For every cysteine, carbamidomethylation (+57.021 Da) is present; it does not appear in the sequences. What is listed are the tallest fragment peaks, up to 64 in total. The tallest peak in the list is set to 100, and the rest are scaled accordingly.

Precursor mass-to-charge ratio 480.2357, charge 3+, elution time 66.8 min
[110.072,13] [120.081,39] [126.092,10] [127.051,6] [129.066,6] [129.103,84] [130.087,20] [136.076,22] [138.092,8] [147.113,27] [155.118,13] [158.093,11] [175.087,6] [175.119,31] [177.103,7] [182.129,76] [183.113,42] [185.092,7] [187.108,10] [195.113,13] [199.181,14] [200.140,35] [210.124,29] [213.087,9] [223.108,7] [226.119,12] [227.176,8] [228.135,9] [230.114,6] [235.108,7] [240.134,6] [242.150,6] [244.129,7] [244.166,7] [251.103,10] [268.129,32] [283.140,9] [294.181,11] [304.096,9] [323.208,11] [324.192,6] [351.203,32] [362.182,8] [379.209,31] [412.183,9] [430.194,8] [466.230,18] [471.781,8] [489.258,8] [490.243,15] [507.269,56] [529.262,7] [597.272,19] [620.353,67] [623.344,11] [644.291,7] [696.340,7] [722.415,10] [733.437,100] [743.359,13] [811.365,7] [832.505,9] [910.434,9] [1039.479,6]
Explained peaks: 120.08 -> F immonium, 129.10 -> a2, 130.09 -> y1-NH3, 147.11 -> y1, 244.13 -> a3, 294.18 -> y2, 304.10 -> internal MDG, 351.20 -> y3, 430.19 -> internal GDKE, 466.23 -> y4, 529.26 -> b5, 597.27 -> y5, 696.34 -> y6, 743.36 -> b7, 811.37 -> y7, 910.43 -> y8, 1039.48 -> y9
Putative peptide: VGDKEVDVMDGFK, 99%
Modified residues: none; Molecular formula: C62H99N15O22S; Monoisotopic mass: 1437.6810 Da; Precursor error: +3.0 ppm; Matched intensity: 28%; Backbone bonds with an ion: 9 of 12; Species: Mus musculus; Order not fixed by the main ion series: V1-K4
Looks chimeric with: QVIIQGFR, 2+, precursor 480.79. Ions: 175.12 -> y1, 228.14 -> b2, 379.21 -> y3, 507.27 -> y4, 620.35 -> y5, 733.44 -> y6, 832.51 -> y7

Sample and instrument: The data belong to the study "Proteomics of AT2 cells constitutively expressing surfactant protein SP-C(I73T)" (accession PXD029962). Taxonomy: Mus musculus. Conditions of this sample: strain: C57BL/6J; material: isolated lung alveolar type 2 cells; genotype: Sftpc I73T knock-in (I73T/CreERT). Digested with trypsin. Setup: Q Exactive HF, HCD.